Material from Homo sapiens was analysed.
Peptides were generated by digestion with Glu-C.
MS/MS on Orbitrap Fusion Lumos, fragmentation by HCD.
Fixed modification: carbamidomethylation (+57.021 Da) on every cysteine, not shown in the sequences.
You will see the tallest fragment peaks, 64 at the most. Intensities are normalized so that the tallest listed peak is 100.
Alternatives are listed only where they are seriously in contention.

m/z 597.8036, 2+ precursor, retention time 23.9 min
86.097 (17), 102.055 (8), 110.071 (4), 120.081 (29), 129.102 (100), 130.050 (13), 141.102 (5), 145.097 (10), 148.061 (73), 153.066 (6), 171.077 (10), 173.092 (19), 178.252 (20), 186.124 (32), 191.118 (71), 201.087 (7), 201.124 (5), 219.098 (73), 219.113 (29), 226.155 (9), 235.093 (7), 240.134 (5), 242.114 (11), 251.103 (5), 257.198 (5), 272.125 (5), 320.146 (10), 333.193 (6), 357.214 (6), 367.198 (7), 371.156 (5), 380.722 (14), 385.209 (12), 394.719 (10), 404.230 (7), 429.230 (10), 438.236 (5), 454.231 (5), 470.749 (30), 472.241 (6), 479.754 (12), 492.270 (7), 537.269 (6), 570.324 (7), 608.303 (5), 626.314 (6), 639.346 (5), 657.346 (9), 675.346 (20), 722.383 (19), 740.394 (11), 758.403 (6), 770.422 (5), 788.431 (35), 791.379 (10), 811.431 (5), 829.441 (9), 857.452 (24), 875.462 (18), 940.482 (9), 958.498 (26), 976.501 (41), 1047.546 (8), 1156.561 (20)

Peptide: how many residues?
Residues: 12.

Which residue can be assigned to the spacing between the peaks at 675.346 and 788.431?
Peak-to-peak difference 113.085; matches leucine or isoleucine (L/I), residue mass 113.084.

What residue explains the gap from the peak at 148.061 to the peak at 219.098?
The two peaks differ by 71.037; this matches alanine (A), residue mass 71.037.

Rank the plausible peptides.
  AFGKPSSLSTAE (0.99)

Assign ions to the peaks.
  148.061 y1
  219.098 y2
  320.146 y3
  791.379 y8
  219.113 b2
  404.230 b4
  675.346 b7
  788.431 b8
  394.719 b8++
  875.462 b9
  438.236 b9++
  1047.546 b11
  130.050 y1-H2O
  201.087 y2-H2O
  770.422 b8-H2O
  857.452 b9-H2O
  429.230 b9-H2O++
  958.498 b10-H2O
  479.754 b10-H2O++
  191.118 a2
  145.097 int. TA-CO
  173.092 int. TA
  186.124 int. GK
  201.124 int. SL
  226.155 int. KP
  272.125 int. PSS
  333.193 int. FGK
  385.209 int. PSSL
  472.241 int. PSSLS
  86.097 immonium L/I
  102.055 immonium E
  120.081 immonium F